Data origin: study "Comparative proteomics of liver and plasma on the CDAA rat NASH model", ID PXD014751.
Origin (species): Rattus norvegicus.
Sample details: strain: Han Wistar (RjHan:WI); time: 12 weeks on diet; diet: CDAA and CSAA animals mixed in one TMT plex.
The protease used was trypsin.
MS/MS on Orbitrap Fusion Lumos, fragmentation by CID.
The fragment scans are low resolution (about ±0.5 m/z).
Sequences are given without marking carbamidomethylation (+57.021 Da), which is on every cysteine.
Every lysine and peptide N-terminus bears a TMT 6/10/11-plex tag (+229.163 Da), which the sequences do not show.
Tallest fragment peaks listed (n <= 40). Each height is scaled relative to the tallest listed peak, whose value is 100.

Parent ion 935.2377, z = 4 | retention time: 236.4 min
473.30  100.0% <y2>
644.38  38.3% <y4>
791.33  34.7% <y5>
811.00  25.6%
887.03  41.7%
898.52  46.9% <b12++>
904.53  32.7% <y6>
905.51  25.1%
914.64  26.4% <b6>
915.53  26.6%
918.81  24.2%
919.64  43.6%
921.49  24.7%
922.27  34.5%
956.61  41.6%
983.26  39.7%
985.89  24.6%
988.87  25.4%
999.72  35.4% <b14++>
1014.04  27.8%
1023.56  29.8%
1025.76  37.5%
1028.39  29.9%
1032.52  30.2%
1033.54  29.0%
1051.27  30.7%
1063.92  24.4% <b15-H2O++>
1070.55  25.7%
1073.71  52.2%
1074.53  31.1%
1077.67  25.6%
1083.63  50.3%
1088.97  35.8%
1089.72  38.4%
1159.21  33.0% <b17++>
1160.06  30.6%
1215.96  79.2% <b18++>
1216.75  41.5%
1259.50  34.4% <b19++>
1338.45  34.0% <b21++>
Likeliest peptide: LLVVYPWTQRYFDSFGDLSSASAIM[Oxidation]GNPK selected as M+1
P(correct): 45%
Other candidates: LLVVYPWTQ[Deamidated]RYFDSFGDLSSASAIM[Oxidation]GNPK, 35%
Observed mass: 3736.922 Da (M+1 peak)